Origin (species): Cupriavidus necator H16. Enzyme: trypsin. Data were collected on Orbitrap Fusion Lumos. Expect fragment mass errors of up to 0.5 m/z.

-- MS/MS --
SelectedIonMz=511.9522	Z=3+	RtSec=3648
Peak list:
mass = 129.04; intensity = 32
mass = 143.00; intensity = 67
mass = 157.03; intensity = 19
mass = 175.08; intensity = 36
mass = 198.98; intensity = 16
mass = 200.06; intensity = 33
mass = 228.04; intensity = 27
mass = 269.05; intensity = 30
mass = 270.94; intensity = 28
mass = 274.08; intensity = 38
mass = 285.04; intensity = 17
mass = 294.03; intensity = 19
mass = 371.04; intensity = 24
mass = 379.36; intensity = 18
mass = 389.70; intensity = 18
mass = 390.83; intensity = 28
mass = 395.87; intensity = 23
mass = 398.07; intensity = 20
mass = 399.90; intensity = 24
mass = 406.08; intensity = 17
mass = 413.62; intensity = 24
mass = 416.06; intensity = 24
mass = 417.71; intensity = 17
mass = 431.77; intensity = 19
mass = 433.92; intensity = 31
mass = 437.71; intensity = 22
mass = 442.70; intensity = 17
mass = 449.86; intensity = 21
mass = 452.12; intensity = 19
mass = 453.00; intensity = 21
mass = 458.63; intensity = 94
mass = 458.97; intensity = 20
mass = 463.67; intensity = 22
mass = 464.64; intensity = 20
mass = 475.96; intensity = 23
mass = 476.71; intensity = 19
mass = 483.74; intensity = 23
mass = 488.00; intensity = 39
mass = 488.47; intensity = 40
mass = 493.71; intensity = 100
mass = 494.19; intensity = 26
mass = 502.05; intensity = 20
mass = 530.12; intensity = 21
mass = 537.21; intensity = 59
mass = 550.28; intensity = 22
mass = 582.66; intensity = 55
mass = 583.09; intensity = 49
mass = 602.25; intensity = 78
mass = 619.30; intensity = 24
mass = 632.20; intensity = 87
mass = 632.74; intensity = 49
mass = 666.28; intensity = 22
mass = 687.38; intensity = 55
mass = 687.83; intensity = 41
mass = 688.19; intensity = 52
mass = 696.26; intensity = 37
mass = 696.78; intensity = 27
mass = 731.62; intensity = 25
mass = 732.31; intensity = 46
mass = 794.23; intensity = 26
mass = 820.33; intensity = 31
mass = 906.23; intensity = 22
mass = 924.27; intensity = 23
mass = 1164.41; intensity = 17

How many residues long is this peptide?
It has 13 residues.

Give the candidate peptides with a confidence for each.
- AAQVKLEQEFSKR (prob. 99%)

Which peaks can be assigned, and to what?
y1 175.08, y4 537.21, y4^2+ 269.05, y5 666.28, y6 794.23, y6^2+ 398.07, y9 1164.41, y9^2+ 582.66, y10^2+ 632.20, y11^2+ 696.26, y12^2+ 732.31, y12^3+ 488.47, b2 143.00, b3 270.94, b7^2+ 371.04, y1-18 157.03, y2-18 285.04

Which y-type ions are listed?
y1, y4, y5, y6, y9, y10, y11 and y12.

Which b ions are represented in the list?
b2, b3 and b7.

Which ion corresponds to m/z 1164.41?
m/z 1164.41 is labelled y9, which refers to the last 9 residues (KLEQEFSKR), charge 1+.